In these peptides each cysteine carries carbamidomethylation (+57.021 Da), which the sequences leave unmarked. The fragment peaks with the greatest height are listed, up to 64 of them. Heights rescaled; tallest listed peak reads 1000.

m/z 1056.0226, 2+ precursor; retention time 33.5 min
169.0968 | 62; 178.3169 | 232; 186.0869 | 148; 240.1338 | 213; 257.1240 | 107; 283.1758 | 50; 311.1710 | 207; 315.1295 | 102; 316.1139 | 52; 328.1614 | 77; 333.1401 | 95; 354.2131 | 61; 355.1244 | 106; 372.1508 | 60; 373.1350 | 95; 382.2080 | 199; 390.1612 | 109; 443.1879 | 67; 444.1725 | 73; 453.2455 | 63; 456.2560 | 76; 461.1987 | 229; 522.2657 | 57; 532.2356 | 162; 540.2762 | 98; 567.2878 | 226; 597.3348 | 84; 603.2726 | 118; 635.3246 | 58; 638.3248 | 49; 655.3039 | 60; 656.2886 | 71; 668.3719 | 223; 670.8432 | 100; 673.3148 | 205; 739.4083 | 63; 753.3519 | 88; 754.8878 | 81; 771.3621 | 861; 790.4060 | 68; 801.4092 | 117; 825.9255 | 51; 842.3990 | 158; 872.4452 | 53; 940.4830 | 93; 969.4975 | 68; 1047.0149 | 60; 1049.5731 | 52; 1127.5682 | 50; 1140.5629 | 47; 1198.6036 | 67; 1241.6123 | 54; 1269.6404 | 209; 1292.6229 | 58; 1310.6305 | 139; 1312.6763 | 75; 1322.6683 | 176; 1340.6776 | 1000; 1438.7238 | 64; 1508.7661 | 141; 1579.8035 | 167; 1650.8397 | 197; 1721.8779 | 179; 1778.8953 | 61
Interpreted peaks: y3 at 333.1401 | y4 at 390.1612 | y5 at 461.1987 | y6 at 532.2356 | y7 at 603.2726 | y9 at 771.3621 | y10 at 842.3990 | y16 at 1310.6305 | y17 at 1438.7238 | b7 at 673.3148 | b8 at 801.4092 | b10 at 969.4975 | b12 at 1127.5682 | b13 at 1198.6036 | b14 at 1269.6404 | b14(2+) at 635.3246 | b15 at 1340.6776 | b15(2+) at 670.8432 | b17 at 1508.7661 | b17(2+) at 754.8878 | b18 at 1579.8035 | b18(2+) at 790.4060 | b19 at 1650.8397 | b19(2+) at 825.9255 | b20 at 1721.8779 | b21 at 1778.8953 | y3-H2O at 315.1295 | y3-NH3 at 316.1139 | y4-H2O at 372.1508 | y4-NH3 at 373.1350 | y5-H2O at 443.1879 | y5-NH3 at 444.1725 | y9-H2O at 753.3519 | y16-H2O at 1292.6229 | b7-H2O at 655.3039 | b7-NH3 at 656.2886 | b15-H2O at 1322.6683 | a15 at 1312.6763 | precursor-H2O(2+) at 1047.0149 | PA internal at 169.0968 | NA internal at 186.0869 | AAP internal at 240.1338 | AGQ internal at 257.1240 | AAAP internal at 311.1710 | AAGQ internal at 328.1614 | KPAG internal at 354.2131 | PAAAA internal at 382.2080
Rank 1: VTEASNAKPAGTAAAPAAAAGQGE, 99%
Modifications: none; Theoretical neutral mass: 2110.0291 Da; Precursor error: +0.7 ppm; Bonds covered: 12 of 23; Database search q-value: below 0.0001; Observed mass: 2110.031 Da; Order taken from the database: V1-A7, P9-A10, G11-T12, P16-A17, Q22-E24

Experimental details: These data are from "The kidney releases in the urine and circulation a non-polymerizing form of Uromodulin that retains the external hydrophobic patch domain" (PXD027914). Protein cleavage by trypsin. The fragmentation method was HCD.